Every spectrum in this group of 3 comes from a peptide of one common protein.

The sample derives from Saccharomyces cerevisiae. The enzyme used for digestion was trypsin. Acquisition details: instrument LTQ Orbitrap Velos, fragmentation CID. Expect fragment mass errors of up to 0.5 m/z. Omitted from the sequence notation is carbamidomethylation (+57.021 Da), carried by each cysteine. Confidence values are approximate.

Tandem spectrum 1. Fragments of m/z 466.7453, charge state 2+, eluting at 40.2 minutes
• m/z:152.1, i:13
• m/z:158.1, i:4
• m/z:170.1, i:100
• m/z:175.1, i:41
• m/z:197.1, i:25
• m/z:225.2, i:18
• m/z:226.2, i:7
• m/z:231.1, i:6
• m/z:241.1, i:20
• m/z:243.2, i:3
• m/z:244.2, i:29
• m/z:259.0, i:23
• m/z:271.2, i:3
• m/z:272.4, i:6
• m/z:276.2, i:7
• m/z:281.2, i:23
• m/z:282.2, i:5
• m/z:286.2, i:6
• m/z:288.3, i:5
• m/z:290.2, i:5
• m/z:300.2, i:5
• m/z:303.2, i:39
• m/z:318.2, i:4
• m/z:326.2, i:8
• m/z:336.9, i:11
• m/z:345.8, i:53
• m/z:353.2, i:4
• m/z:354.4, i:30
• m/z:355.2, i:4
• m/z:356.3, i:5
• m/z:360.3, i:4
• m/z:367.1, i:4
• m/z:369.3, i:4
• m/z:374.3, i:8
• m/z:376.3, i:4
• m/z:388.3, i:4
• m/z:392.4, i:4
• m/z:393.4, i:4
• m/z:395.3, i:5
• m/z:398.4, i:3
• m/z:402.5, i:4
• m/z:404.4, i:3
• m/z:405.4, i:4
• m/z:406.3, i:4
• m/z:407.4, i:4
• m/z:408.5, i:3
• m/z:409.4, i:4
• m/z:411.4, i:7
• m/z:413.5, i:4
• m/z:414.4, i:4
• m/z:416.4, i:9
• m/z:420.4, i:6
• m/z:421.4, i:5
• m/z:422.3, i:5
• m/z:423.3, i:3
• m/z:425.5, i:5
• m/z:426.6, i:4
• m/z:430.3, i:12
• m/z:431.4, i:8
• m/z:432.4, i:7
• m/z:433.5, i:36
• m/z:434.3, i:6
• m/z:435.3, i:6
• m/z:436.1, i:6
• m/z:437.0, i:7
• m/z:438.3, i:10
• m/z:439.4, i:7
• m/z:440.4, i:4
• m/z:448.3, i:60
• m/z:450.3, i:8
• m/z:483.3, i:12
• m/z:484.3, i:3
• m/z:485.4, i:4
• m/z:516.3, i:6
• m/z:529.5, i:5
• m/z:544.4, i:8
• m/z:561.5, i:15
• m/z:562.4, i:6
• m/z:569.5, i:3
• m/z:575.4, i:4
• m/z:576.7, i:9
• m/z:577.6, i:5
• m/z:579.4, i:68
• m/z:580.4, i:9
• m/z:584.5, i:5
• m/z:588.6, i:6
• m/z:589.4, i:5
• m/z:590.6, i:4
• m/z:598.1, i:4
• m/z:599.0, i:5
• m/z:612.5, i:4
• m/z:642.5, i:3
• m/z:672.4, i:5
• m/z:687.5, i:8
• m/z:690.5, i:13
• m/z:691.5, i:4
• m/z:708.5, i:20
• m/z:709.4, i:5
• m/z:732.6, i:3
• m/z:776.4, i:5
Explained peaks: 579.4 y4 | 345.8 y5-H2O^2 | 175.1 y1 | 303.2 y2 | 354.4 b3 | 197.1 a2 | 708.5 y5 | 225.2 b2 | 561.5 y4-H2O | 690.5 y5-H2O | 483.3 b4 | 580.4 y4 isotope | 450.3 y3 | 326.2 a3 | 286.2 y2-NH3 | 709.4 y5 isotope | 355.2 b3 isotope | 158.1 y1-NH3 | 484.3 b4 isotope
Call: [Gln->pyro-Glu]-QLEEFKR (confidence 0.99)

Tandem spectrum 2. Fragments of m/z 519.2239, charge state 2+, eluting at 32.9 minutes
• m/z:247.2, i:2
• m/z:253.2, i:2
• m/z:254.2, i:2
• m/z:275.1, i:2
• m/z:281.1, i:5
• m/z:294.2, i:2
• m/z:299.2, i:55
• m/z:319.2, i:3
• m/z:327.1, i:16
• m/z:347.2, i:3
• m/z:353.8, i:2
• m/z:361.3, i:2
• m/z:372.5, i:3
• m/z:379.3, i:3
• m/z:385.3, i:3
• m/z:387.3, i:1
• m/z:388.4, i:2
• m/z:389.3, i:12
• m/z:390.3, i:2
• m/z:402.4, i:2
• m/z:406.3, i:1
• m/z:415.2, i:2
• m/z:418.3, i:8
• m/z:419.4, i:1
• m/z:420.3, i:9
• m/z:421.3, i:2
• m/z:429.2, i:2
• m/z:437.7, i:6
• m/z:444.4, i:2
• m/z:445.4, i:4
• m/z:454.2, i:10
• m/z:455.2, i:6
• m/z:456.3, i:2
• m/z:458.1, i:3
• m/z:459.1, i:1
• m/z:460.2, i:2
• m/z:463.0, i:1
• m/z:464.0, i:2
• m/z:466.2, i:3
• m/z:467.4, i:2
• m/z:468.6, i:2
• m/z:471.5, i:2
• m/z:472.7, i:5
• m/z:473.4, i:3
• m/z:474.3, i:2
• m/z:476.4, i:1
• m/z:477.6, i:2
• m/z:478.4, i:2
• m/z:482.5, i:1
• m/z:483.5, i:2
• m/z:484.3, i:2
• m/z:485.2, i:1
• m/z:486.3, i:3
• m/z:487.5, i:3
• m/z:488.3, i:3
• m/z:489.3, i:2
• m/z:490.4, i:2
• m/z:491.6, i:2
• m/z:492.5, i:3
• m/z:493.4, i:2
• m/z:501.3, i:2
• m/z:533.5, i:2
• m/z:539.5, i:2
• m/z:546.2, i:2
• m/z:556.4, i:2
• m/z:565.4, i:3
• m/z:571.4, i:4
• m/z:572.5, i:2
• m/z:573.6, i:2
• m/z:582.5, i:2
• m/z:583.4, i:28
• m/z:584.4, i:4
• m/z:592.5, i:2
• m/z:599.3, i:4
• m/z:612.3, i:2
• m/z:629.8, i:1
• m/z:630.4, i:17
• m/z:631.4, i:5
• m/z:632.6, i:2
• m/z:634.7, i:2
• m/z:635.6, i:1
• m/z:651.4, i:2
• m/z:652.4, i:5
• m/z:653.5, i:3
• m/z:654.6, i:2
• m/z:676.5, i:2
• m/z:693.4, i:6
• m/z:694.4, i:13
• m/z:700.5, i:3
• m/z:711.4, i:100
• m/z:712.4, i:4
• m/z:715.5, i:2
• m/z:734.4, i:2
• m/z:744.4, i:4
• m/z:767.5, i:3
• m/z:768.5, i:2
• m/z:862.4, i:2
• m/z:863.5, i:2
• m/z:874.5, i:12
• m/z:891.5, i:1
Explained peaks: 711.4 y5 | 299.2 a2 | 583.4 y4 | 327.1 b2 | 694.4 y5-NH3 | 874.5 y6 | 454.2 y3 | 693.4 y5-H2O | 712.4 y5 isotope | 744.4 b5 | 565.4 y4-H2O | 294.2 y2
Call: YYQECFK (confidence 0.99)

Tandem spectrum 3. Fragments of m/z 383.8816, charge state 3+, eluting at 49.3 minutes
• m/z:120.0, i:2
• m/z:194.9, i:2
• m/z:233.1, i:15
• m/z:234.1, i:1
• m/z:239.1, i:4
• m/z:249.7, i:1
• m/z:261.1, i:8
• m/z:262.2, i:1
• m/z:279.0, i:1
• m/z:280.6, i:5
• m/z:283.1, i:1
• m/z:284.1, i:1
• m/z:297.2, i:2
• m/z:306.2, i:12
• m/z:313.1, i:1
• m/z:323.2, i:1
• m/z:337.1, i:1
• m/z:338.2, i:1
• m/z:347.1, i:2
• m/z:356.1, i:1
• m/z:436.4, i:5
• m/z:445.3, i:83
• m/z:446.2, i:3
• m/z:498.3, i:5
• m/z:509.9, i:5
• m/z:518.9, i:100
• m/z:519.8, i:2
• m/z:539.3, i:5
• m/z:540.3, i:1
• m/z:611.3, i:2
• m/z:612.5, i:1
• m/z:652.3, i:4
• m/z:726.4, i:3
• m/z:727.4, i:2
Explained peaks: 518.9 y8^2 | 445.3 y7^2 | 233.1 a2 | 306.2 y5^2 | 261.1 b2 | 436.4 y7-H2O^2 | 509.9 y8-H2O^2 | 539.3 b4 | 498.3 y4 | 652.3 b5 | 726.4 y6 | 611.3 y5 | 120.0 Imm-F | 612.5 y5 isotope | 540.3 b4 isotope
Call: IFYDLLTHK (confidence 0.99)

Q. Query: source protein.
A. Rho-GTPase-activating protein RGD2 (RGD2, P43556).

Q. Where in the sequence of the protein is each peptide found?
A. QLEEFKR (153-159), YYQECFK (368-374), IFYDLLTHK (692-700).

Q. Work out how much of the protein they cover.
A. 3% coverage, from 23 of 714 residues.